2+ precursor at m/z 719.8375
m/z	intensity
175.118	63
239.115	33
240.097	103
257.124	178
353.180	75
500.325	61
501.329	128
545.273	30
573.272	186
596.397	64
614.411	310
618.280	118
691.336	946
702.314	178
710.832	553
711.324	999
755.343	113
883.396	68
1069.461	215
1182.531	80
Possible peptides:
- QQIADQHAENER (prob. 99%)
Modified residues: none
Calculated monoisotopic mass: 1437.6597 Da
Precursor mass error: +0.5 ppm
Matched intensity: 58%
Backbone bonds with an ion: 6 of 11
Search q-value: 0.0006
From protein: Cell division protein FtsB (ftsB, Q88MF8)
Neutral mass: 1437.660 Da
Residues the ladder does not order: A4-D5, A8-E11
Fragment annotation:
175.118	63	y1
239.115	33	b2-H2O
240.097	103	b2-NH3
257.124	178	b2
353.180	75	b3-NH3
500.325	61	?
501.329	128	?
545.273	30	?
573.272	186	?
596.397	64	?
614.411	310	?
618.280	118	y5
691.336	946	?
702.314	178	?
710.832	553	precursor-H2O^2
711.324	999	precursor-NH3^2
755.343	113	y6
883.396	68	y7
1069.461	215	y9
1182.531	80	y10

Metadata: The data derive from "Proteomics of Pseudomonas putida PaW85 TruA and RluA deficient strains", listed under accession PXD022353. The sample was prepared from Pseudomonas putida KT2440. Recorded for this sample: strain: PaW85 (KT2440 isogenic); material: whole cells; genotype: rluA deletion; medium: M9 glucose + casamino acids; time: mid-log phase. Protein digestion was performed with trypsin. Note that the instrument was LTQ Orbitrap XL.